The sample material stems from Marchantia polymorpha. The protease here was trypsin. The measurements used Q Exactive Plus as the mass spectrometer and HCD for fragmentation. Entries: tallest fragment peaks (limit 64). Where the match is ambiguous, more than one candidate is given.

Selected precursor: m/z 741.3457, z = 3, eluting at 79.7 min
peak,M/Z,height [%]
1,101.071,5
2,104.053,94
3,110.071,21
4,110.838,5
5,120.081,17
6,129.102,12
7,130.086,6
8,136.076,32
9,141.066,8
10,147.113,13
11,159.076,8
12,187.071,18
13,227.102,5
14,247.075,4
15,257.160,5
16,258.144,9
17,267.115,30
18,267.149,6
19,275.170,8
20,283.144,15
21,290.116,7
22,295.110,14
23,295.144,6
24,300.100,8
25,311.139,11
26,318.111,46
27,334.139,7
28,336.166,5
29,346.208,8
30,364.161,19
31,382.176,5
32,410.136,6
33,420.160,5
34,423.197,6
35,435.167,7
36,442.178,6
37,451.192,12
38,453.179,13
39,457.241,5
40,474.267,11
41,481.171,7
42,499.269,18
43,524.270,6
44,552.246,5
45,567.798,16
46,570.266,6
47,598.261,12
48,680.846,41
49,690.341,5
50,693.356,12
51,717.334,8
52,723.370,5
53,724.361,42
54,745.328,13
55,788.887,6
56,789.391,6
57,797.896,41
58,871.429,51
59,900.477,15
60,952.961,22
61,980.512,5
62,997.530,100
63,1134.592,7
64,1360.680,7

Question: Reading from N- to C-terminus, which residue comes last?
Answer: Lysine, written K.

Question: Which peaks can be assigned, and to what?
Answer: {"y1+": 147.113, "y2+": 275.170, "y3+": 346.208, "y4+": 474.267, "y6+": 690.341, "y8+": 900.477, "y9+": 997.530, "y9++": 499.269, "y10+": 1134.592, "y10++": 567.798, "y12+": 1360.680, "y12++": 680.846, "y13++": 724.361, "y14++": 797.896, "y15++": 871.429, "y16++": 952.961, "b2+": 187.071, "b3+": 318.111, "b4+": 481.171, "y1-H2O+": 129.102, "y1-NH3+": 130.086, "y2-H2O+": 257.160, "y2-NH3+": 258.144, "y4-NH3+": 457.241, "y9-NH3+": 980.512, "y14-H2O++": 788.887, "b3-H2O+": 300.100, "a2+": 159.076, "a3+": 290.116, "a4+": 453.179, "internal-PE": 227.102, "internal-DM": 247.075, "internal-MY-CO": 267.115, "internal-FF-CO": 267.149, "internal-YF-CO": 283.144, "internal-MY": 295.110, "internal-FF": 295.144, "internal-YF": 311.139, "internal-PEH": 364.161, "internal-FFS": 382.176, "internal-DMY": 410.136, "internal-MYF": 442.178, "internal-SPEH": 451.192, "internal-PPLTD": 524.270, "immonium Q": 101.071, "immonium M": 104.053, "immonium H": 110.071, "immonium F": 120.081, "immonium Y": 136.076, "y14-H2O++ isotope": 789.391}

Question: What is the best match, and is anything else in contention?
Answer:
  ADMYFFSPEHPPLTDQAQK, 0.99

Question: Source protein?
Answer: Clp R domain-containing protein (AXG93_1467s1190, A0A176WK36), residues 171 to 189.